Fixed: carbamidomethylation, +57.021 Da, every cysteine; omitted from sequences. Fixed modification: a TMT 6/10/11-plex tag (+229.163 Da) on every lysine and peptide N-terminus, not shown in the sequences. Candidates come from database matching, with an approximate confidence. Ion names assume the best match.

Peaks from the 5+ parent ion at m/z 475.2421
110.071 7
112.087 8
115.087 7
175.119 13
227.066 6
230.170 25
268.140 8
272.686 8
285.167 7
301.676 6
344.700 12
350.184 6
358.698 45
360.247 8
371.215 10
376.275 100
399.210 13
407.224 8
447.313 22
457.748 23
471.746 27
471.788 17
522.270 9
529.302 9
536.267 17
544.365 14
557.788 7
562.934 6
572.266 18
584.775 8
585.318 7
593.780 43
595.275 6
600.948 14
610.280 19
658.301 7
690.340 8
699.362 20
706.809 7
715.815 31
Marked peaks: {"y1 +K": 376.275, "y2 +A": 447.313, "y3 +P": 544.365, "y3(2+)": 272.686, "y6(2+) +QRN": 471.788, "y7(2+) +D": 529.302, "b3(2+) +SRE": 301.676, "b4(2+) +N": 358.698, "b5(2+) +P": 407.224, "b6(2+) +E": 471.746, "b7(2+) +E": 536.267, "b8(2+) +D": 593.780, "b9(2+) +E": 658.301, "b10(2+) +D": 715.815, "b12(3+) +QR": 572.266, "b13(3+) +N": 610.280, "b3-17": 585.318, "b4-17": 699.362, "b4-17(2+)": 350.184, "b8-18(2+)": 584.775, "b10-18(2+)": 706.809, "internal-QR": 285.167, "internal-QRN": 399.210, "R-17 immonium": 112.087, "intact tag": 230.170}
Peptide call: SRENPEEDEDQRNPAK
Probability: 99%
Other candidates: none in contention
Chemical formula: C91[13C]8H160N28[15N]2O37; Monoisotopic mass: 2371.1770 Da; Backbone bonds with an ion: 12 of 15; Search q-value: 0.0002; Order not fixed by the main ion series: S1-E3, Q11-R12

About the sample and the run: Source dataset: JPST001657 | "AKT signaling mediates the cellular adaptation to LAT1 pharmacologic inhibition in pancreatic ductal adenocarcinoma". Sample source (organism): Homo sapiens. The sample: strain: MIA PaCa-2; material: cells. Proteins were proteolysed with trypsin. These spectra were measured on Q Exactive.